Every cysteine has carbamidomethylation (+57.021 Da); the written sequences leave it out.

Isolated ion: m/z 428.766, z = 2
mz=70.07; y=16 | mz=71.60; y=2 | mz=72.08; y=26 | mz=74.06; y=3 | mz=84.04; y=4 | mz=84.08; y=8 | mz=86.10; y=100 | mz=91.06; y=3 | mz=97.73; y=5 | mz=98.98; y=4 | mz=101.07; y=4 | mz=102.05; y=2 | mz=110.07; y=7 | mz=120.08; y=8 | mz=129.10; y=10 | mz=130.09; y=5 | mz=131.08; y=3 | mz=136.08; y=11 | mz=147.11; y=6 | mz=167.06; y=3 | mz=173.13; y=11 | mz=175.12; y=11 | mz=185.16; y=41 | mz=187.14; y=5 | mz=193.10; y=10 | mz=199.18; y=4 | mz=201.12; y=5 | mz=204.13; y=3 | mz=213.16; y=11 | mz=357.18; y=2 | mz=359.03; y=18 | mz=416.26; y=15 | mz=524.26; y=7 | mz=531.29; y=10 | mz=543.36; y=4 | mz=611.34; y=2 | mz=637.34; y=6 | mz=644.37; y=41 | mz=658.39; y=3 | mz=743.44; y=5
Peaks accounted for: y1 +R (175.12); y3 +QL (416.26); y4 +D (531.29); y5 +L (644.37); y6 +V (743.44); b2 +LV (213.16); a2 (185.16); int. LDQ (357.18); imm. V (72.08); imm. Q-NH3 (84.04); imm. L/I (86.10); imm. Q (101.07)
Match: LVLDQLR (confidence 0.99)
Intensity explained: 61%

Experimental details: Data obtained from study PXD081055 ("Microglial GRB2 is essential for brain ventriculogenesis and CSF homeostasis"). Species sampled: Mus musculus. Conditions of this sample: material: whole brain; genotype: microglia-specific Grb2 knockout (Cx3cr1-Cre Grb2 fl/fl); health: hydrocephalus. The protein sample was treated with trypsin for digestion. For these measurements the instrument was Q Exactive Plus and fragmentation was done by HCD.